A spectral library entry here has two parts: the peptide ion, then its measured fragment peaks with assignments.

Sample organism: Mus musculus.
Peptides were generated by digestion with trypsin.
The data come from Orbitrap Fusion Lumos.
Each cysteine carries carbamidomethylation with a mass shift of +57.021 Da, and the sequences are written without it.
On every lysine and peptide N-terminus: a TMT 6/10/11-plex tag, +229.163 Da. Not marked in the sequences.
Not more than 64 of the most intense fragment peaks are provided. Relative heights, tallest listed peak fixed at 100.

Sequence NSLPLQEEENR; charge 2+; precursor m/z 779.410
```text
158.092/15 y1-NH3
171.076/7
175.119/69 y1
175.157/11
183.149/52 int LP-CO
188.160/10
211.144/39 int LP
226.119/11
228.170/12
230.170/76 intact tag
240.098/12 int QE-H2O
241.082/19
241.155/8
245.124/8
248.181/19
255.109/11
258.108/20 int QE
262.151/20
272.135/24 y2-NH3
289.162/43 y2
316.218/20 a1
339.203/49 int PLQ
344.214/39 b1
363.214/9
366.140/12
369.141/11
371.193/8 int LQE
391.192/9
403.250/46 a2
413.236/12 b2-H2O
418.205/22 y3
431.245/100 b2
446.535/7
468.247/11 int PLQE
516.335/42 a3
526.319/12 b3-H2O
529.237/8 y4-H2O
535.582/8
544.330/85 b3
547.248/22 y4
580.097/7
614.509/7
641.382/8 b4
657.541/8
676.291/9 y5
754.466/22 b5
781.039/8
824.799/8
910.456/9
917.435/12 y7
997.457/15 y8-NH3
1001.465/8
1014.486/76 y8
1127.567/9 y9
1148.521/9
1166.554/10
1214.600/18 y10
1218.558/9
1311.612/7
1328.646/12
1385.669/9
1399.678/22
1400.679/28
1402.693/25
```
ID confidence: very high, 99%

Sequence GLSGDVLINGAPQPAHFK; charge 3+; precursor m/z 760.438
```text
120.081/6 imm. F
136.076/4
169.134/4
172.072/8 int NG
175.119/7
176.160/3
198.124/6 int PQ-CO
199.108/5
209.104/4 int AH
226.119/21 int PQ
227.103/8
230.171/45 intact tag
248.181/20
285.156/5 int ING
287.192/7 b1
298.115/3
306.156/7 int PAH
330.706/26 y3^2
343.255/6
366.224/3 y4^2
372.281/4 a2
376.276/42 y1
400.276/11 b2
414.750/12 y5^2
436.258/5
444.294/4
470.267/5 y6-NH3^2
487.308/7 b3
499.345/4
509.788/8
523.345/53 y2
544.330/5 b4
572.398/3
578.333/6
587.372/4
614.372/10
657.451/5
659.357/100 b5
660.404/26 y3
714.435/4
728.451/6
730.430/6 a6
731.440/13 y4
742.433/4
758.425/87 b6
813.467/10
828.494/44 y5
835.414/5
843.515/8 a7
866.449/11
871.509/75 b7
930.447/3
939.527/5 y6-NH3
984.593/16 b8
1018.568/4
1039.562/4
1053.605/15 y7
1062.569/6
1098.632/5 b9
1155.657/11 b10
1198.698/4 a11
1226.692/6 b11
1362.701/4
1365.711/4
```
ID confidence: very high, 99%